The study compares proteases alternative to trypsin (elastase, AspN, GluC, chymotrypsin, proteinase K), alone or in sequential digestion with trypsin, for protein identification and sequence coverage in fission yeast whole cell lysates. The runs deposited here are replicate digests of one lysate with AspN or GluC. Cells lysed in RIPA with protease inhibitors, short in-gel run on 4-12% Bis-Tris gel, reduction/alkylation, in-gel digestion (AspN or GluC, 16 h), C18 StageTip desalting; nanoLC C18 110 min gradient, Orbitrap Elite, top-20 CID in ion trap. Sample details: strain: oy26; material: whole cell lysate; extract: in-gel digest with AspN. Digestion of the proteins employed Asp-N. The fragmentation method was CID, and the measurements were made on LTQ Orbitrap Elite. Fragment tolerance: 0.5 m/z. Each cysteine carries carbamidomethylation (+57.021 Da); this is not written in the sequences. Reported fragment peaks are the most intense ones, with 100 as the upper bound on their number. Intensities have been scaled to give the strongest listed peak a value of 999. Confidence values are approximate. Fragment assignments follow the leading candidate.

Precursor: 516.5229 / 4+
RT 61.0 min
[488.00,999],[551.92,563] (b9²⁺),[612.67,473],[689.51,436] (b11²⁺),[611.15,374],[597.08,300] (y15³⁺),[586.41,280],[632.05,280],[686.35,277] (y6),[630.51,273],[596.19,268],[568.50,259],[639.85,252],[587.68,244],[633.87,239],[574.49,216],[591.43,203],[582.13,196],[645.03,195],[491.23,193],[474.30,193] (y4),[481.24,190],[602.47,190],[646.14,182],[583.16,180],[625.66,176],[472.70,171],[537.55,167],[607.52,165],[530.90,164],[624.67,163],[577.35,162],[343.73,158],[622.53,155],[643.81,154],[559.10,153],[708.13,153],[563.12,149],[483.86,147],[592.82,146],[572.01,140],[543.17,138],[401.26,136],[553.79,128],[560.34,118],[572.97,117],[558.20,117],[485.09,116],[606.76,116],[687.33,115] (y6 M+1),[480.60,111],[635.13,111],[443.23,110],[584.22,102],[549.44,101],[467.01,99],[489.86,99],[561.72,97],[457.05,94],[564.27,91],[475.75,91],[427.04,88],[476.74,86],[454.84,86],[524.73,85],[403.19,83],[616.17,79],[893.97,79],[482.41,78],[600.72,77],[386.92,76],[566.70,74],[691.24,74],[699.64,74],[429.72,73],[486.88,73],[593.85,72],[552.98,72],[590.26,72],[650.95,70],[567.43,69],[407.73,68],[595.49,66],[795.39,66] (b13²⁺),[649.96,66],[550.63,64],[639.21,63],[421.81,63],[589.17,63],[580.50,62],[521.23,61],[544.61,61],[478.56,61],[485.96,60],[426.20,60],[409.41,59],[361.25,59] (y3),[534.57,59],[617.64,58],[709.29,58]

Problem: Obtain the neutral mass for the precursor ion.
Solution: In daltons, 2062.062, from (m/z − 1.00728) × 4.

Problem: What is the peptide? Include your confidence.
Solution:
1. DCASIRRENFKPDITLK	99%

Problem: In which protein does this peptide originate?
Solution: Tripeptidyl-peptidase 2 homolog (tpp2, Q9UT05), residues 779 to 795.

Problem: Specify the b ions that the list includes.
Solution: b9, b11 and b13.